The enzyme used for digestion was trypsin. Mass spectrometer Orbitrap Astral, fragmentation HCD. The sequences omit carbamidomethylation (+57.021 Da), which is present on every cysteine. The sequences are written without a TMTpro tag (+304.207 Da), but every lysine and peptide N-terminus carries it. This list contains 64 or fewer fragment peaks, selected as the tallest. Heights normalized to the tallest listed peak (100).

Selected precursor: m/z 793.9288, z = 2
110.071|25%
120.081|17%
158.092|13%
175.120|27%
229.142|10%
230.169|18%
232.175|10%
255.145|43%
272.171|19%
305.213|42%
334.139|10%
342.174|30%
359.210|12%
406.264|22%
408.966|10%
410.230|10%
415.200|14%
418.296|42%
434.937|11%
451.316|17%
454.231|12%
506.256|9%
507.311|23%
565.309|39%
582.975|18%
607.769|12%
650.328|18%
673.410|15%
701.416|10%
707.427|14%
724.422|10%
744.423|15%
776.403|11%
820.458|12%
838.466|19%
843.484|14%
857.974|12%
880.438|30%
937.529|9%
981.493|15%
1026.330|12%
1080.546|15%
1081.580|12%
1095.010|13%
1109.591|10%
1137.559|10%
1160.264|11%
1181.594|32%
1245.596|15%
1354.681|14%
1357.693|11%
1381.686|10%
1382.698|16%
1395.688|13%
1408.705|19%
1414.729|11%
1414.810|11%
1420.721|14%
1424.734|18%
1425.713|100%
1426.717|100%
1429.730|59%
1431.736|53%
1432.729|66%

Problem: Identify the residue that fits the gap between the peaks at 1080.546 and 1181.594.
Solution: A difference of 101.048 is observed; it matches threonine (T), residue mass 101.048.

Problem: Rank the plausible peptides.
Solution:
#1 TTVTMVGSFSPR, probability 99%

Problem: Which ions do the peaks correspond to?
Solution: Imm-F = 120.081; y1-NH3 = 158.092; y1 = 175.120; y2-NH3 = 255.145; y2 = 272.171; intact tag = 305.213; y3-NH3 = 342.174; y3 = 359.210; b1 = 406.264; b2 = 507.311; y6 = 650.328; b4 = 707.427; b5-H2O = 820.458; b5 = 838.466; y8 = 880.438; b6 = 937.529; y9 = 981.493; y10 = 1080.546; b8 = 1081.580; y11 = 1181.594

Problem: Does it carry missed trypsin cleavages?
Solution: No missed sites.

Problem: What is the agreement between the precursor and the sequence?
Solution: The expected m/z is 793.9302, making the error -1.8 ppm.

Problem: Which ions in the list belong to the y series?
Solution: y1, y2, y3, y6, y8, y9, y10 and y11.

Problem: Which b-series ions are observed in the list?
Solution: b1, b2, b4, b5, b6 and b8.